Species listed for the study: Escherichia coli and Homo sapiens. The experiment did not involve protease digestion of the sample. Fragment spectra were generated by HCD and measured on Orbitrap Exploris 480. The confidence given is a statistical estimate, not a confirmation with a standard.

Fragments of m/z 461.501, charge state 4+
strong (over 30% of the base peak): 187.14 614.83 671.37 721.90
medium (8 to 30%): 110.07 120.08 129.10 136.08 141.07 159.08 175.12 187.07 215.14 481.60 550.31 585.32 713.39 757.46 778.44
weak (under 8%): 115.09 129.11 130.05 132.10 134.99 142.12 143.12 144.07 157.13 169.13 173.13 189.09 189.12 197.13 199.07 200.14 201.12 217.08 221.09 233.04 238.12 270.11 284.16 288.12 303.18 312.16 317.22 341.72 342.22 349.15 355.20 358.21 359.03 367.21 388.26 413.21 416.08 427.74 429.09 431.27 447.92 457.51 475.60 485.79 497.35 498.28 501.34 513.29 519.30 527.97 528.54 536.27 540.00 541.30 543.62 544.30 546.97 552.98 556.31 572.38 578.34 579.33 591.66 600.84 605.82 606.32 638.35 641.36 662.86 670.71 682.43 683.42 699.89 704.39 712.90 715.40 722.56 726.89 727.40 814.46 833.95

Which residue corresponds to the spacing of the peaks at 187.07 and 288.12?
The gap amounts to 101.05; the matching residue is threonine (T) at residue mass 101.05.

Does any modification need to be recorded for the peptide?
No, there is none to report.

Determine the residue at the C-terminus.
R, arginine.

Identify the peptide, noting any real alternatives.
ADTLTLEERVHFKQR - 99%

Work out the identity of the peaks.
721.90 y11++
187.14 TL-CO internal
671.37 y10++
614.83 y9++
481.60 y11+++
187.07 b2
159.08 a2
550.31 y8++
215.14 TL internal
778.44 y12++
120.08 immonium F
713.39 y11-NH3++
110.07 immonium H
175.12 y1
578.34 y4
189.09 DT-CO internal
217.08 DT internal
519.30 y12+++
485.79 y7++
606.32 y9-NH3++
197.13 TL-H2O internal
712.90 y11-H2O++
431.27 y3
367.21 y8+++
447.92 y10+++
715.40 y5
199.07 DT-H2O internal
814.46 y6
288.12 b3
605.82 y9-H2O++
662.86 y10-NH3++
552.98 y13+++
270.11 b3-H2O
358.21 y5++
303.18 y2
129.11 immonium R

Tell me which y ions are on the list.
y1, y2, y3, y4, y5, y6, y7, y8, y9, y10, y11, y12 and y13.

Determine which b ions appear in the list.
b2 and b3.